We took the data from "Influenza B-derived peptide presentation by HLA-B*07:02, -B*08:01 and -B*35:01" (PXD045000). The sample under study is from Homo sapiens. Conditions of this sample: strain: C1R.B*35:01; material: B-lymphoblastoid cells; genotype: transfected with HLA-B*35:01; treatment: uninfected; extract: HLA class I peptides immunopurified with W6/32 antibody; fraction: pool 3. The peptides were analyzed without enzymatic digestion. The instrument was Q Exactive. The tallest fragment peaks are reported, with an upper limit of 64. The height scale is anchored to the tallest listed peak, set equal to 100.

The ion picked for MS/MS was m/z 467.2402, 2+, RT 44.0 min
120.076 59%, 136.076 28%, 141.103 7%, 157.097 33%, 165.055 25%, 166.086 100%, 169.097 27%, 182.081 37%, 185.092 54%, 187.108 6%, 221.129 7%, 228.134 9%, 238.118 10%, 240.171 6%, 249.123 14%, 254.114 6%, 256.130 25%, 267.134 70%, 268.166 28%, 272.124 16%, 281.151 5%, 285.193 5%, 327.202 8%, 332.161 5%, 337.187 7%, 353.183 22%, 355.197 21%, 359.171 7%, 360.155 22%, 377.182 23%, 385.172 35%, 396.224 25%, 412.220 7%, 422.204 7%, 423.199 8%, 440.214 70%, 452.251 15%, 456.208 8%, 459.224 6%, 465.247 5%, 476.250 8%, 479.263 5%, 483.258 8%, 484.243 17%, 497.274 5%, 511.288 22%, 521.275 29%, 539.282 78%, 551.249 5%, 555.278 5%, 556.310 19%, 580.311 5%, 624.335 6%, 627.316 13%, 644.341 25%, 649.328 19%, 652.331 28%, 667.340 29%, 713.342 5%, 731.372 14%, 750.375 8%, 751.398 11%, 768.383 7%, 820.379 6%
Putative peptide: SPSPAVQTF
Confidence: almost certain
Formula: C42H64N10O14; Precursor mass error: +5.9 ppm; Share of listed intensity explained: 67%; Bonds covered: 6 of 8; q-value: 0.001; Protein: Zinc finger and BTB domain-containing protein 40 (ZBTB40, Q9NUA8); Protein positions: 214-222; Observed mass: 932.466 Da
Ion assignments: internal-PA-CO (141.103), a2 (157.097), y1 (166.086), internal-PA (169.097), b2 (185.092), internal-VQ (228.134), internal-SPA-H2O (238.118), y2-H2O (249.123), b3-H2O (254.114), internal-SPA (256.130), y2 (267.134), internal-PAV (268.166), b3 (272.124), internal-PSPA (353.183), internal-SPAV (355.197), y3-H2O (377.182), internal-PAVQ (396.224), a5 (412.220), b5-H2O (422.204), b5 (440.214), internal-PSPAV (452.251), y4-H2O (476.250), internal-PAVQT (497.274), a6 (511.288), b6-H2O (521.275), b6 (539.282), internal-PSPAVQ (580.311), y6-H2O (644.341), b7-H2O (649.328), b7 (667.340), y7-H2O (731.372), b8-H2O (750.375), b8 (768.383)